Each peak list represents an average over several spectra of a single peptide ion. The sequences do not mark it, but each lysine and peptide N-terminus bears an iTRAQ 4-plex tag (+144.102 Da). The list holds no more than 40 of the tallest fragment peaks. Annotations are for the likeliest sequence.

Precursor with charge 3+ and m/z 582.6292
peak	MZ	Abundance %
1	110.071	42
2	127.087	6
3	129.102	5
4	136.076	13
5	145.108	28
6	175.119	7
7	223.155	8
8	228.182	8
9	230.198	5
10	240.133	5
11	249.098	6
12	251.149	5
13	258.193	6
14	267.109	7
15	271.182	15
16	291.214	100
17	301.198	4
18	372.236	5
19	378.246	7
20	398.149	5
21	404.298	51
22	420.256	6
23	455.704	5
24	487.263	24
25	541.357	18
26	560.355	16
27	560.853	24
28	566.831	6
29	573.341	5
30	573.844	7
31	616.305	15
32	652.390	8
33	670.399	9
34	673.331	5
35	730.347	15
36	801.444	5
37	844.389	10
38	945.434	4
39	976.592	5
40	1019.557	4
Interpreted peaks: 110.071 immonium H; 145.108 cleaved tag; 223.155 internal HI-CO; 230.198 a1+; 249.098 internal EH-H2O; 251.149 internal HI; 258.193 b1+; 267.109 internal EH; 271.182 y3++; 291.214 y1+; 372.236 b2+; 398.149 internal MEH; 404.298 y2+; 487.263 b3+; 541.357 y3+; 616.305 b4+; 652.390 y4-H2O+; 670.399 y4+; 730.347 b5+; 801.444 y5+; 844.389 b6+; 945.434 b7+
Proposed peptides: {"INDENNTMEHIK": "99%"}
PTMs: only the fixed ones
Chemical formula: C67[13C]6H120N20[15N]2O25S
Calculated monoisotopic mass: 1744.8658 Da
Bonds covered: 11 of 11

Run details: The sample originates from Plasmodium falciparum. Tandem mass spectra were obtained by HCD.